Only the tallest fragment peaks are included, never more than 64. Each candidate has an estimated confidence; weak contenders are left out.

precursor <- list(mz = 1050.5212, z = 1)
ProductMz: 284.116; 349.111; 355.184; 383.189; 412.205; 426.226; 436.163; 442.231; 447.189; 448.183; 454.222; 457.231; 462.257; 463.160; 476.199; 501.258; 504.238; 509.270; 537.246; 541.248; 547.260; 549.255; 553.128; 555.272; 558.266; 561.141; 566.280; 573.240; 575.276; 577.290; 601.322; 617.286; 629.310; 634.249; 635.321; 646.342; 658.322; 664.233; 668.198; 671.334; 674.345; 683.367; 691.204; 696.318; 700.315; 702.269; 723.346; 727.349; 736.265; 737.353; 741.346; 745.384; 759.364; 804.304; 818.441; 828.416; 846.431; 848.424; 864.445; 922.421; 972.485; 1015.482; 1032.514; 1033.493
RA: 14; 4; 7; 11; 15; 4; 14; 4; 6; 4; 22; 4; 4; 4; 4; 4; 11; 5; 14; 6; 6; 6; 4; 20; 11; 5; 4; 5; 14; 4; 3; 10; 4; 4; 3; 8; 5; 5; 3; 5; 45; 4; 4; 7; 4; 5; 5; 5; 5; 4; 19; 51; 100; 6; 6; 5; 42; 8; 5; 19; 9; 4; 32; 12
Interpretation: KYPDAVATW
Reliability: secure
Molecular formula: C50H71N11O14 | Calculated mass: 1049.5182 Da | Explained intensity: 61% | Protein: Osteopontin (SPP1, P10451) | Position in protein: 35-43 | Protein's organism: Homo sapiens
Assignments:
PDAV internal 383.189
YPDA internal 447.189
PDAVA internal 454.222
b4 504.238
PDAVAT internal 555.272
b5 575.276
a6 646.342
b6 674.345
y7-H2O 741.346
b7 745.384
y7 759.364
a8 818.441
b8-H2O 828.416
b8 846.431
y8 922.421
precursor-H2O 1032.514
precursor-NH3 1033.493

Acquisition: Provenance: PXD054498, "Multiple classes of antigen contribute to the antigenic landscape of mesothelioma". Sample: Homo sapiens. Sample details: material: pleural effusion cells; clinical group: epithelioid malignant pleural mesothelioma; extract: HLA class I peptides (W6/32 immunoprecipitation). Digestion: none; peptides measured without protease treatment. Data acquired on Bruker Daltonics timsTOF series.